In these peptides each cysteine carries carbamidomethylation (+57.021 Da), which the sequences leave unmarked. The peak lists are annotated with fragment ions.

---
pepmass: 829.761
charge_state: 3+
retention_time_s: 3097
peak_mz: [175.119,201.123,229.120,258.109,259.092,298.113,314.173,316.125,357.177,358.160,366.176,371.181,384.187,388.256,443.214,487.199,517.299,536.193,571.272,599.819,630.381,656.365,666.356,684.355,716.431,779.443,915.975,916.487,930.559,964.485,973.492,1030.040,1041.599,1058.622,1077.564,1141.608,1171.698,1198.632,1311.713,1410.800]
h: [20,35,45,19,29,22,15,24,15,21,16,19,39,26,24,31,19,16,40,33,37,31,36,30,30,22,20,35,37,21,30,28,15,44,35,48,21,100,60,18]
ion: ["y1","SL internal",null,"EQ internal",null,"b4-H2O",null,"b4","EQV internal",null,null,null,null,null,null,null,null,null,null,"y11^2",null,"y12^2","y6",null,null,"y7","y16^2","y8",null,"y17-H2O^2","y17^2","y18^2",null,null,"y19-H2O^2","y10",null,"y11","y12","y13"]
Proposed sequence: GGNSLLDYEQVLGPQHLSYAVAR [99%]
Molecular formula: C110H171N31O35 | Theoretical neutral mass: 2486.2554 Da | Explained intensity: 54% | Cleavages seen: 12 of 22 | Protein: protein-arginine deiminase (PADI1, A0AAA9S4I8) | Observed mass: 2486.261 Da | Order taken from the database: G1-S4, Y8-Q10, P14-Q15, S18-A22
Further peaks fit a co-eluting peptide: VEEEIQTLSQVLAAK, 2+, precursor 829.46. Ions: b2 229.12, b3 358.16, b4 487.20, y7 716.43, y9 930.56, y10 1058.62, y11 1171.70

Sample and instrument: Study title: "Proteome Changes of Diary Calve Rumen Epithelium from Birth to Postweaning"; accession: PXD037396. Taxonomy: Bos taurus. Conditions of this sample: strain: Holstein; material: rumen epithelium. Protease used: trypsin. Instrument: Q Exactive HF (fragmentation by HCD).